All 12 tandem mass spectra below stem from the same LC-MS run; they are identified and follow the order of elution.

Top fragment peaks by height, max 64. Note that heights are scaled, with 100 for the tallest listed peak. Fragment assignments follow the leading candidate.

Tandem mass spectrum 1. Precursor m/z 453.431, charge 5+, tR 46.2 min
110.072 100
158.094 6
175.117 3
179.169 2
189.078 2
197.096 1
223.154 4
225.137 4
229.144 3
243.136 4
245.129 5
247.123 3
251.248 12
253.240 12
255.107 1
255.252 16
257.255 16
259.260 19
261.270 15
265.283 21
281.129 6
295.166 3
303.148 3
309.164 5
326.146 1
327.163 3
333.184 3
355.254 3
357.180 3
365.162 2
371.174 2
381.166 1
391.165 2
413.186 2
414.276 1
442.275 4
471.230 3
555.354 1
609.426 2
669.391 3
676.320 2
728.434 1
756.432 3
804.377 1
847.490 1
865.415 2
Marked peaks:
* 110.07 = H immonium
* 158.09 = y1-NH3
* 442.28 = b1
* 175.12 = y1
* 669.39 = b3
* 471.23 = y8 2+
* 756.43 = b4
* 676.32 = y6
* 414.28 = a1
* 555.35 = b2
* 728.43 = a4
* 804.38 = y7
Ranked matches:
  (+304.21)-HLNSHMNALHQGMQANR, firm

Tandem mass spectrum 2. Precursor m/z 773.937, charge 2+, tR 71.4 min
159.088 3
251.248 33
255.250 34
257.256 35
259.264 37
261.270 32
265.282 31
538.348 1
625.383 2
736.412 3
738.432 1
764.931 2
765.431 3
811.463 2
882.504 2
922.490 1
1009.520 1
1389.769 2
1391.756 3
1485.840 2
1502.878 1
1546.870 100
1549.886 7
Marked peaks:
* 1546.87 = prec
* 736.41 = b5
* 159.09 = W immonium
* 765.43 = prec-NH3 2+
* 625.38 = y3
* 811.46 = y4
* 764.93 = prec-H2O 2+
* 882.50 = y5
* 538.35 = y2
* 922.49 = b6
* 1009.52 = b7
Ranked matches:
  (+304.21)-TTGTAWSSK(+304.21), good

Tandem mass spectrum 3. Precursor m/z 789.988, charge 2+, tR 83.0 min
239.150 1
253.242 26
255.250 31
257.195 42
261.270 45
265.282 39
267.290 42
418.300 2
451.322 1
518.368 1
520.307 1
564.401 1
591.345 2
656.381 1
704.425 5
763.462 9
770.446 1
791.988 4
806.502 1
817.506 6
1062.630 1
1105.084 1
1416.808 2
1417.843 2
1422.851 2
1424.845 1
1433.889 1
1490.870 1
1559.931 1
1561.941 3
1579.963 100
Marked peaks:
* 418.30 = b1
* 451.32 = y1
* 806.50 = y4
* 1062.63 = y6
* 564.40 = y2
Ranked matches:
  (+304.21)-LVQQNQLK(+304.21), good

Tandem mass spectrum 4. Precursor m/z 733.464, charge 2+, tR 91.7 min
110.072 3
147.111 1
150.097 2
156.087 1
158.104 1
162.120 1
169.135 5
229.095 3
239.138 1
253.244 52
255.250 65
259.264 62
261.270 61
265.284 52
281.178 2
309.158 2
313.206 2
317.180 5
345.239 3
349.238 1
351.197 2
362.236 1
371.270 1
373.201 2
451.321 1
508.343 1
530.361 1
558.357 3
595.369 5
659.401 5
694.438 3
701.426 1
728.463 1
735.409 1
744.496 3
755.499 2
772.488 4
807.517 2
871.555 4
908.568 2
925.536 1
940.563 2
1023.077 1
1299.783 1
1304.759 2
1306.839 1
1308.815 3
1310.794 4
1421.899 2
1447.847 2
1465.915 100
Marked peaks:
* 1465.92 = prec
* 595.37 = y3
* 659.40 = b4
* 772.49 = b5
* 871.56 = b6
* 744.50 = a5
* 694.44 = y4
* 558.36 = b3
* 940.56 = b7-H2O
* 807.52 = y5
* 908.57 = y6
* 451.32 = y1
* 508.34 = y2
* 530.36 = a3
* 362.24 = b1
Ranked matches:
  (+304.21)-GPVTIVSGK(+304.21), good

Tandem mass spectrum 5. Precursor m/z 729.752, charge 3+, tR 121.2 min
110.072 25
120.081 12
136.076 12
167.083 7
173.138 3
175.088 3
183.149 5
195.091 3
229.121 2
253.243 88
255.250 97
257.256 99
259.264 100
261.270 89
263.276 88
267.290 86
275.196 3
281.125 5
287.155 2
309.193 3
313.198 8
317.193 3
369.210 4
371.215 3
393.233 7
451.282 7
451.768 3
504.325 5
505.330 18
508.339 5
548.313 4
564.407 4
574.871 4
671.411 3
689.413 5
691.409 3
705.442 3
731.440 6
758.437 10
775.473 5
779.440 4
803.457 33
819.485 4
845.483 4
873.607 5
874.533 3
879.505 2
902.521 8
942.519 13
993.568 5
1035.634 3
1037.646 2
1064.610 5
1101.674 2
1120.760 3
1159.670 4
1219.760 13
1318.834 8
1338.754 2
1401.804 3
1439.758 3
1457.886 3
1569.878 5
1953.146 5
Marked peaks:
* 803.46 = b5
* 505.33 = b2
* 942.52 = y6
* 136.08 = Y immonium
* 758.44 = y4
* 902.52 = b6
* 689.41 = b4
* 508.34 = y2
* 874.53 = a6
* 671.41 = y3
Ranked matches:
  (+304.21)-TVPSNVVMLPSSYGK(+304.21), good

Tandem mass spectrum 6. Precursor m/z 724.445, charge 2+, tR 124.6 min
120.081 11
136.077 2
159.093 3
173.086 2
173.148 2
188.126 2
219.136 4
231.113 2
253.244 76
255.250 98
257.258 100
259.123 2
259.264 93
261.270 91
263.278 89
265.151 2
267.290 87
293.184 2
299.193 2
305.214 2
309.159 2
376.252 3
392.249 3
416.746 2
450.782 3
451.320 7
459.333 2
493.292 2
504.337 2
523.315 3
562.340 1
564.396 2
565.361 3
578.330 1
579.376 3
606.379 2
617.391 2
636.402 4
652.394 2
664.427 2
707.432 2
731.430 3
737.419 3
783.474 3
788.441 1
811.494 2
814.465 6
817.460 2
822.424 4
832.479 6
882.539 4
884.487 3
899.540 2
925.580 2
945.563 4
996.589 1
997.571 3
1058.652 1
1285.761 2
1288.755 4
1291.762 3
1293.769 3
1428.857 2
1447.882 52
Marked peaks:
* 1447.88 = prec
* 120.08 = F immonium
* 451.32 = y1
* 997.57 = b6
* 737.42 = b4
* 884.49 = b5
* 392.25 = b1
* 606.38 = b3
* 305.21 = whole tag
* 493.29 = b2
Ranked matches:
  (+304.21)-STLMFLK(+304.21), good
Probable co-eluting peptide: (+304.21)-AFLFVNK(+304.21) (2+), giving y2 565.36, b3 636.40, y3 664.43, b4 783.47, y4 811.49, b5 882.54, b6 996.59

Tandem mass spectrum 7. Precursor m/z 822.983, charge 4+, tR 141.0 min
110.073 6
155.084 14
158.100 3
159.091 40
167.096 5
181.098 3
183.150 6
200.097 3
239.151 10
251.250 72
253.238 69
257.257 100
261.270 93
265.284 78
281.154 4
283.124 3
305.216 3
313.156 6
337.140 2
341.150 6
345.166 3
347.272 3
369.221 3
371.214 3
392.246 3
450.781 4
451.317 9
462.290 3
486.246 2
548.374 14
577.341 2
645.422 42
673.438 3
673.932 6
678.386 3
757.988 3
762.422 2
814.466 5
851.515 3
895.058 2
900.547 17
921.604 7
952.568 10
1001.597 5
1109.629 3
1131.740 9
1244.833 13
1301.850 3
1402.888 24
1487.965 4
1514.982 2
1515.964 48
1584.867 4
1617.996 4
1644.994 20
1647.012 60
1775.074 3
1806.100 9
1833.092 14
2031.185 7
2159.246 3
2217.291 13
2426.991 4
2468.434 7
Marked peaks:
* 1647.01 = b10
* 1515.96 = b9
* 645.42 = y3
* 159.09 = W immonium
* 1402.89 = b8
* 900.55 = y6
* 548.37 = y2
* 1833.09 = b11
* 1244.83 = b6
* 2217.29 = b15
* 952.57 = b12 2+
* 451.32 = y1
* 1131.74 = b5
* 2468.43 = b18-H2O
* 921.60 = b3
* 1001.60 = y7
* 450.78 = y6 2+
* 392.25 = b1
* 305.22 = whole tag
* 673.44 = b7 2+
Ranked matches:
  (+304.21)-SPK(+304.21)PLLTGLMWAQQGATPGTPPK(+304.21), firm

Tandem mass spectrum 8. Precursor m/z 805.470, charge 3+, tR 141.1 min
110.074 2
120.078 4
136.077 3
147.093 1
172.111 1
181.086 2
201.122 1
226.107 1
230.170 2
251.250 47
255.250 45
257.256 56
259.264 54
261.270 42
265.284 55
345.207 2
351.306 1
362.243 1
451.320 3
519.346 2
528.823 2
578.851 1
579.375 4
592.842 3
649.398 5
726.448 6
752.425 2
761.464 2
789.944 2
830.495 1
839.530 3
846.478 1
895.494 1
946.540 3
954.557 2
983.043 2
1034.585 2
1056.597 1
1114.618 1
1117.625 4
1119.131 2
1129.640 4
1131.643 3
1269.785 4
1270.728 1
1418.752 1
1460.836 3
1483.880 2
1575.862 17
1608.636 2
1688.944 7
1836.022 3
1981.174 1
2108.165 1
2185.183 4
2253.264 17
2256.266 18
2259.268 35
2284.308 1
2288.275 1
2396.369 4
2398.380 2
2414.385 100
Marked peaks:
* 2414.39 = prec
* 1575.86 = b8
* 1688.94 = b9
* 726.45 = y3
* 649.40 = b6 2+
* 579.38 = y2
* 1117.63 = y6
* 120.08 = F immonium
* 839.53 = y4
* 592.84 = b5 2+
* 451.32 = y1
* 1836.02 = b10
* 1460.84 = b7
* 136.08 = Y immonium
* 528.82 = b4 2+
* 954.56 = y5
* 362.24 = b1
Ranked matches:
  (+304.21)-GFK(+304.21)DQIYDIFQK(+304.21), good

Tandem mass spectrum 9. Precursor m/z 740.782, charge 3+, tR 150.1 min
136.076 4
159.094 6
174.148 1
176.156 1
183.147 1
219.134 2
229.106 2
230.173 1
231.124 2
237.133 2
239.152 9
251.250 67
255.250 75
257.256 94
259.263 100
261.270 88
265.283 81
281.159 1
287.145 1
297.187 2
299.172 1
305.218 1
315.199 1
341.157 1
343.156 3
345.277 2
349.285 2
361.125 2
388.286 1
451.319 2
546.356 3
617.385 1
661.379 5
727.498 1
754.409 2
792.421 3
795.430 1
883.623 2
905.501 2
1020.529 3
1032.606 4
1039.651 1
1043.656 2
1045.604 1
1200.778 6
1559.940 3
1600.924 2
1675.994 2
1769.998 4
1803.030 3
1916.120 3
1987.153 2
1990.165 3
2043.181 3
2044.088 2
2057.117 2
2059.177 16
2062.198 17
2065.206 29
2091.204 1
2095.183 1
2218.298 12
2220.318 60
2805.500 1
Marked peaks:
* 2220.32 = prec
* 1200.78 = y5
* 661.38 = b3
* 1770.00 = b10
* 792.42 = b4
* 1803.03 = y10
* 1559.94 = y8
* 1020.53 = b6
* 546.36 = b2
* 451.32 = y1
* 883.62 = y2
* 905.50 = b5
Ranked matches:
  (+304.21)-LQDMLDGFIK(+304.21)K(+304.21), good

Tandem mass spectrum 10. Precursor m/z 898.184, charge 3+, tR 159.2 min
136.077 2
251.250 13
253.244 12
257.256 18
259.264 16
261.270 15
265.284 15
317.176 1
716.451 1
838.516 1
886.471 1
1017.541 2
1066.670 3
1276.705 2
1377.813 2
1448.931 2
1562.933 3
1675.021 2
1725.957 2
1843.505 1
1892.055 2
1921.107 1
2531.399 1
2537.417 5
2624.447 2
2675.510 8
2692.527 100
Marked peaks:
* 2692.53 = prec
* 1562.93 = b9
* 1066.67 = b4
* 886.47 = y8
* 838.52 = b10 2+
* 1921.11 = b12
Ranked matches:
  (+304.21)-EK(+304.21)LSPLTANLMNLLAENGR, good

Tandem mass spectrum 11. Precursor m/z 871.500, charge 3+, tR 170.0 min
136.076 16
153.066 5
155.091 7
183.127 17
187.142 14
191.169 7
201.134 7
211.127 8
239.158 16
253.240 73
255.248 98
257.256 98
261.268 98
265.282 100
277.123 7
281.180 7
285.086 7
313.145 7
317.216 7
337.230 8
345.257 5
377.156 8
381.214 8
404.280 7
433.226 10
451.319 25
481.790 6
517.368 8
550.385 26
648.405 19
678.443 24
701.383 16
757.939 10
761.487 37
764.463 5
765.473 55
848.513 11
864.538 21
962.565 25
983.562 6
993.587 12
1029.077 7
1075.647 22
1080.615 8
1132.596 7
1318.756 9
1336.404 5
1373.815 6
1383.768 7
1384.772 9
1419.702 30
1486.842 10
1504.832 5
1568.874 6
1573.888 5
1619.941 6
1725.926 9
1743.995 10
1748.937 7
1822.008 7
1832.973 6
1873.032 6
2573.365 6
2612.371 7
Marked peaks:
* 765.47 = y4
* 761.49 = b4
* 550.39 = y2
* 962.57 = b6
* 451.32 = y1
* 678.44 = y3
* 1075.65 = b7
* 864.54 = y5
* 648.41 = b3
* 993.59 = y6
* 848.51 = b5
* 1080.62 = y7
* 517.37 = b2
* 404.28 = b1
* 1748.94 = b13
Ranked matches:
  (+304.21)-VLMLSNLQDTLSEVSQVK(+304.21), firm

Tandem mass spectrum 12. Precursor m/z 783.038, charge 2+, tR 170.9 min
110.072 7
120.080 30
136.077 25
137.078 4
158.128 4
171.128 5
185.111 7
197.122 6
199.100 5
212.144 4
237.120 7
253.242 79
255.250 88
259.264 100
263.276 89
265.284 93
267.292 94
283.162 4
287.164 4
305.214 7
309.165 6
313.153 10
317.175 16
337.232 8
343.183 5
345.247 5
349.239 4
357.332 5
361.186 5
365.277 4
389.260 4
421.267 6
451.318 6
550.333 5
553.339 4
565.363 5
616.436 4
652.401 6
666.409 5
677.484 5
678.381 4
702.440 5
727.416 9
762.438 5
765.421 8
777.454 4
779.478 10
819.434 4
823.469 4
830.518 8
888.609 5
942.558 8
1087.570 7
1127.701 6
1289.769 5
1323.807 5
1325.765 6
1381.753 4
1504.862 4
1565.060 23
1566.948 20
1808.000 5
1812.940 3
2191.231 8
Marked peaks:
* 120.08 = F immonium
* 1565.06 = prec
* 305.21 = whole tag
* 451.32 = y1
* 677.48 = y3
* 565.36 = b2
Ranked matches:
  (+304.21)-LFLPLILK(+304.21), good

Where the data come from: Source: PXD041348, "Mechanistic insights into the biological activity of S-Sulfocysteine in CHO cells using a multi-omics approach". The specimen is from Cricetulus griseus. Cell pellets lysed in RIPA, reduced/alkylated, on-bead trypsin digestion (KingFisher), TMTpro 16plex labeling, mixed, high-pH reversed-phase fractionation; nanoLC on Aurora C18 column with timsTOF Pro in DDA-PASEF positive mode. Conditions of this sample: run type: fraction series; strain: CHO-K1 GS; material: cells; extract: tryptic peptides, high pH reversed-phase fraction; fraction: fraction 4. Peptides were produced with trypsin as the protease. MS/MS acquired on timsTOF Pro.